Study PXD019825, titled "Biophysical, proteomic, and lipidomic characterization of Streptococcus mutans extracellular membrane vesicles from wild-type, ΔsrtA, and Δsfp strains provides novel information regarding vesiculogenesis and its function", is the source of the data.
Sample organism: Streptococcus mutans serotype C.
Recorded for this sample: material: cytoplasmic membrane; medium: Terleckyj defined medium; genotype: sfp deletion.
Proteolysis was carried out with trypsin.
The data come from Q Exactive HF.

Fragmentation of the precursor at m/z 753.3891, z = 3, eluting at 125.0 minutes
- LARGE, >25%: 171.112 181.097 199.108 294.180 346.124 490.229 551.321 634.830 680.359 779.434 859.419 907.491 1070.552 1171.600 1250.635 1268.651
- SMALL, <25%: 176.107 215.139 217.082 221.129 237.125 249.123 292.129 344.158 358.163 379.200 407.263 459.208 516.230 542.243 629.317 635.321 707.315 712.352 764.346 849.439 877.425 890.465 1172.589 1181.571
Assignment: FTITDELGIPTYQVEGSIFK
Probability: 99%
Modifications: none
Chemical formula: C105H160N22O33
Monoisotopic mass: 2257.1518 Da
Mass error: -2.8 ppm
Intensity explained: 87%
Taxon: Streptococcus mutans
Measured neutral mass: 2257.145 Da
Residues the ladder does not order: F1-T2, I3-E6, L7-G8, G16-S17, F19-K20
Fragment assignments: y2 294.180; y3 407.263; y5 551.321; y6 680.359; y7 779.434; y8 907.491; y9 1070.552; y10 1171.600; y11 1268.651; y11++ 634.830; b2 249.123; b6 707.315; b8 877.425; y8-NH3 890.465; y11-H2O 1250.635; b8-H2O 859.419; a2 221.129; a8 849.439; internal-LG 171.112; internal-PT-H2O 181.097; internal-PT 199.108; internal-TI 215.139; internal-TD 217.082; internal-YQ 292.129; internal-TDE 346.124; internal-DEL 358.163; internal-ITDE 459.208; internal-PTYQ 490.229